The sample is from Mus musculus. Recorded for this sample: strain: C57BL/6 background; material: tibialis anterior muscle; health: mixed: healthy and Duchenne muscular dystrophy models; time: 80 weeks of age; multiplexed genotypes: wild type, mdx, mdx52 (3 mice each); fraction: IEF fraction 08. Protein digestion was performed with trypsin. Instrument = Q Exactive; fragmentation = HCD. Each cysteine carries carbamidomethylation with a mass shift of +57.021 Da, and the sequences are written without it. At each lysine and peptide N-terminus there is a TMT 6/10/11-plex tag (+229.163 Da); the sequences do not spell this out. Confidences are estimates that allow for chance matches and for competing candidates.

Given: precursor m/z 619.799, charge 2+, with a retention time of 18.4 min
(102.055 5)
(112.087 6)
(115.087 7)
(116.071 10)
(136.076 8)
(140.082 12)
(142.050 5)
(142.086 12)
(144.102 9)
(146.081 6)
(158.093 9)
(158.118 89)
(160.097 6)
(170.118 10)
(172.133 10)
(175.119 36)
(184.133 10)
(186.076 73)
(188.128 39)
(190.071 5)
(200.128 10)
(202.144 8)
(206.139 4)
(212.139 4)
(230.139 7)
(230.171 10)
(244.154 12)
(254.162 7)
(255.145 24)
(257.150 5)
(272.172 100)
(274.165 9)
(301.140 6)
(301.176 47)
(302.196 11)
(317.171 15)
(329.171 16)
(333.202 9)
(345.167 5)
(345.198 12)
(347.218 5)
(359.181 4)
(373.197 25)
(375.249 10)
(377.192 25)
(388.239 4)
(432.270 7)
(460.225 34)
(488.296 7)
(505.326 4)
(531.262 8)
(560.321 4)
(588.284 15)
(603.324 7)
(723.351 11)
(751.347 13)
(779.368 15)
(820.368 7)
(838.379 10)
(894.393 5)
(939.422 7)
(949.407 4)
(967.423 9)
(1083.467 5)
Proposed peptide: N(deam)DAGYSEPR, high
Mods: deamidation on N1; Elemental formula: C49[13C]4H80N13[15N]O20; Bonds covered: 8 of 8; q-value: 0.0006
What each peak is:
mz,ion
102.06,Imm-E
112.09,Imm-R-NH3
136.08,Imm-Y
158.09,y1-NH3
175.12,y1
230.17,tag ion
254.16,y2-H2O
255.15,y2-NH3
272.17,y2
345.20,b1
460.23,b2
531.26,b3
588.28,b4
723.35,a5
751.35,b5
779.37,y7
820.37,b6-H2O
838.38,b6
894.39,y8
939.42,a7
949.41,b7-H2O
967.42,b7